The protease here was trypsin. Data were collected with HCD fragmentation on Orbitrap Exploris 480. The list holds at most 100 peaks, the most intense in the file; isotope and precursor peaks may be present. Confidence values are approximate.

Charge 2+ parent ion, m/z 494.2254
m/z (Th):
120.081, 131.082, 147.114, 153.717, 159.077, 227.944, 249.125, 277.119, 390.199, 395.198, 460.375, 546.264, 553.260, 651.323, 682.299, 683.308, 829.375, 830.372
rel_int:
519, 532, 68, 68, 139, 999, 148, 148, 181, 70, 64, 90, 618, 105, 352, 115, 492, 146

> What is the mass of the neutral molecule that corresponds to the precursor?
986.436 Da, the result of (m/z minus 1.00728) times 2.

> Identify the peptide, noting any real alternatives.
SAFEYGGQ[Deamidated]K, probability 0.95

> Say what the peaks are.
{"553.26": "y5", "131.08": "a2", "120.08": "immonium F", "829.38": "y7", "682.30": "y6", "390.20": "y4", "277.12": "FE internal", "249.13": "FE-CO internal", "830.37": "y7 M+1", "159.08": "b2", "683.31": "y6 M+1", "147.11": "y1"}

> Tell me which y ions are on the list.
y1, y4, y5, y6 and y7.

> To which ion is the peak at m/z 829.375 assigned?
For m/z 829.375, the assignment is y7: the last 7 residues (FEYGGQK), charge 1+.

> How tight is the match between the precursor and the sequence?
The mass error is +1.7 ppm, as the calculated m/z is 494.2245.

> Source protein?
Delta-1-pyrroline-5-carboxylate dehydrogenase, mitochondrial (Aldh4a1, Q8CHT0, Mus musculus), residues 338 to 346 (shared; other genes: 2).